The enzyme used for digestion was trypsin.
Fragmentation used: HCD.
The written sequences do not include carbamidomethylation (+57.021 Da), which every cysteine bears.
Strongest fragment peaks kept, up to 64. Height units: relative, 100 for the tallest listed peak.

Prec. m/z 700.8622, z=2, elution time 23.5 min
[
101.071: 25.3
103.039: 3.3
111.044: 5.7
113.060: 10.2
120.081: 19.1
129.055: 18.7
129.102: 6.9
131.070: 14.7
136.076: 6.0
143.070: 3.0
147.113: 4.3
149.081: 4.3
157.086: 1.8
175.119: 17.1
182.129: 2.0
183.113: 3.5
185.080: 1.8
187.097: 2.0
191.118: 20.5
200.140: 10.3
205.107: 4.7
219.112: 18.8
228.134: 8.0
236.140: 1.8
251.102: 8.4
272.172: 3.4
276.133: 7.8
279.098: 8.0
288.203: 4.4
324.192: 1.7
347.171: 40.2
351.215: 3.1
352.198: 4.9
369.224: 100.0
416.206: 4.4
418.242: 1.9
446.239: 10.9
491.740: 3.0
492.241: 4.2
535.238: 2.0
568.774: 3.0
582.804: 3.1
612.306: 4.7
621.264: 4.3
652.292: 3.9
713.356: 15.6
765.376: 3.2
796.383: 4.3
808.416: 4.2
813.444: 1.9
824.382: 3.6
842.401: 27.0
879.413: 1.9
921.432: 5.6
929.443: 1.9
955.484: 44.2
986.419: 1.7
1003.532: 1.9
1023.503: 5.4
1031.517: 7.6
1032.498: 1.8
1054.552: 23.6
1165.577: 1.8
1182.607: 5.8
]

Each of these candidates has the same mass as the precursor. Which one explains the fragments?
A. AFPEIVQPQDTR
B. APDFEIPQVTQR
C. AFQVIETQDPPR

AFQVIETQDPPR, option C. Counting the matched b and y ions gives 3 for A, 1 for B and 13 for C.

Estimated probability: 0.99
Peak labels: imm Q = 101.071; imm F = 120.081; y1+ = 175.119; a2+ = 191.118; QV-CO internal = 200.140; b2+ = 219.112; QV internal = 228.134; y2+ = 272.172; FQ internal = 276.133; b3+ = 347.171; y3-H2O+ = 351.215; y3-NH3+ = 352.198; y3+ = 369.224; a4+ = 418.242; b4+ = 446.239; y10-H2O++ = 582.804; y5+ = 612.306; y6+ = 713.356; y7-H2O+ = 824.382; y7+ = 842.401; y8+ = 955.484; b9+ = 1032.498; y9+ = 1054.552; y10-NH3+ = 1165.577; y10+ = 1182.607